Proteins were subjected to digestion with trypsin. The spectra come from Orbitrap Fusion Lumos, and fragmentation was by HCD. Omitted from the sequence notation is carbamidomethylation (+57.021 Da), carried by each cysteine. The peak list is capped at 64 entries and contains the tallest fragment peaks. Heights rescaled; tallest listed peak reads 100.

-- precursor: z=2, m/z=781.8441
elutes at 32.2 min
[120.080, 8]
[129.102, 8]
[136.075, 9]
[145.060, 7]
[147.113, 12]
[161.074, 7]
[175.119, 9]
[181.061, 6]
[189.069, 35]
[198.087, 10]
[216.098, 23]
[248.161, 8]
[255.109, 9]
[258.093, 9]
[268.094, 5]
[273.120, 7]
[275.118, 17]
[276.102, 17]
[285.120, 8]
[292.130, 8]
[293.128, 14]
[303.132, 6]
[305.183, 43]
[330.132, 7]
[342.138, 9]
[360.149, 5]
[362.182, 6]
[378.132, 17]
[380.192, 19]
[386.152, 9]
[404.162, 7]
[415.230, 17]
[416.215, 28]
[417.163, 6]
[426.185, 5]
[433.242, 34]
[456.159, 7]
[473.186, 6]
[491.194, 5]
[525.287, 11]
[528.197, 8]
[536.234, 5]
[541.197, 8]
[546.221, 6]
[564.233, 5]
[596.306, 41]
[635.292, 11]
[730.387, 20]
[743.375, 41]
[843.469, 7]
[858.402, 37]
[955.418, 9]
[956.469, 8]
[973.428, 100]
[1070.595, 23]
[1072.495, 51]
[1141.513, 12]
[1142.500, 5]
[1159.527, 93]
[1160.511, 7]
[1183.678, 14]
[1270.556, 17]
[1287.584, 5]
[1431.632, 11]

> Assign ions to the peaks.
147.113 -> y1 +K | 248.161 -> y2 +T | 305.183 -> y3 +G | 433.242 -> y4 +Q | 596.306 -> y5 +Y | 743.375 -> y6 +F | 858.402 -> y7 +D | 973.428 -> y8 +D | 1072.495 -> y9 +V | 1159.527 -> y10 +S | 1287.584 -> y11 +Q | 1431.632 -> y13 +GS | 189.069 -> b2 +MG | 276.102 -> b3 +S | 404.162 -> b4 +Q | 491.194 -> b5 +S | 129.102 -> y1-H2O | 415.230 -> y4-H2O | 416.215 -> y4-NH3 | 955.418 -> y8-H2O | 1141.513 -> y10-H2O | 1142.500 -> y10-NH3 | 1270.556 -> y11-NH3 | 635.292 -> y11-H2O^2 | 258.093 -> b3-H2O | 386.152 -> b4-H2O | 473.186 -> b5-H2O | 161.074 -> a2 | 145.060 -> internal-GS | 198.087 -> internal-SQ-H2O | 216.098 -> internal-SQ | 255.109 -> internal-GSQ-H2O | 273.120 -> internal-GSQ | 285.120 -> internal-SQS-H2O | 292.130 -> internal-YQ | 303.132 -> internal-SQS | 330.132 -> internal-VDD | 378.132 -> internal-DDF | 417.163 -> internal-SVDD | 541.197 -> internal-DDFY | 120.080 -> immonium F | 136.075 -> immonium Y

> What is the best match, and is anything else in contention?
MGSQSVDDFYQGTK
How sure: confident, 99%

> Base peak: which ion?
mz=973.428; ion=y8; description=the last 8 residues (DDFYQGTK), charge 1+

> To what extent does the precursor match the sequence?
+1.1 ppm, based on a calculated m/z of 781.8432.